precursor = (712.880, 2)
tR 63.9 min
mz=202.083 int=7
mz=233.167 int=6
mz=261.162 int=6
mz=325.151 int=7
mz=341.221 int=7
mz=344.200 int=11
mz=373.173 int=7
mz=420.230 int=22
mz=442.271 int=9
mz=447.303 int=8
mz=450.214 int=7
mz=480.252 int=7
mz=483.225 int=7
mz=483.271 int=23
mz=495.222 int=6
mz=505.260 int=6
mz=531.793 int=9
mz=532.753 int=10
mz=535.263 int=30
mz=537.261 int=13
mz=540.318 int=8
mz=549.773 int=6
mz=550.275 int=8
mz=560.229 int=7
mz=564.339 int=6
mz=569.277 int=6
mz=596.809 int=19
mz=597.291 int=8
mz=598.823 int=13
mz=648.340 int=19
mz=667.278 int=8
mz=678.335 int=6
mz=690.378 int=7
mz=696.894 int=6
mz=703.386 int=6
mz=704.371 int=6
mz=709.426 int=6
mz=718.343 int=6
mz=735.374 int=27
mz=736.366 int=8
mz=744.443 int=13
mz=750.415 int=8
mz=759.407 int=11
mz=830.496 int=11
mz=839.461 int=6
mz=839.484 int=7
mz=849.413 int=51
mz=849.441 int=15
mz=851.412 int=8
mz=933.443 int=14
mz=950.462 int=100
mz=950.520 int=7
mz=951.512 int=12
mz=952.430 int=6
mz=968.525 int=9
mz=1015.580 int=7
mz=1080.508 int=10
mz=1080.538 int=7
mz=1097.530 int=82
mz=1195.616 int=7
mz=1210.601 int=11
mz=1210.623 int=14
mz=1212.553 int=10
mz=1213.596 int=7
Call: TLIFTNSIDC[Carbamidomethyl]IK
Estimated confidence: very high, 99%
Modified residues: carbamidomethylation on C10; Chemical formula: C63H105N15O20S; Explained intensity: 54%; Bond coverage: 8 of 11; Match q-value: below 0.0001; Residues whose order the peaks leave open: T1-L2, C10-K12
Explained peaks:
420.230  y3 +C[Carbamidomethyl]IK
535.263  y4 +D
648.340  y5 +I
735.374  y6 +S
849.413  y7 +N
950.462  y8 +T
1097.530  y9 +F
1210.623  y10 +I
690.378  b6
718.343  y6-NH3
933.443  y8-NH3
1080.508  y9-NH3
596.809  y10-H2O²⁺
597.291  y10-NH3²⁺
759.407  b7-H2O
704.371  precursor-NH3²⁺
202.083  int(NS)
233.167  int(IF-CO)
261.162  int(IF)

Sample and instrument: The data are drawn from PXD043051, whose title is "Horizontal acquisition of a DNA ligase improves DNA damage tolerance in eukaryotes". The sample analysed here came from Adineta vaga. Bdelloid rotifer Adineta vaga was exposed to X-ray radiation and its soluble proteome was compared with non-irradiated animals at several times after irradiation. The aim was to find proteins induced by ionizing radiation, such as a horizontally acquired DNA ligase. Conditions of this sample: material: whole animal soluble protein extract. Protease used: trypsin. Measured on timsTOF Pro.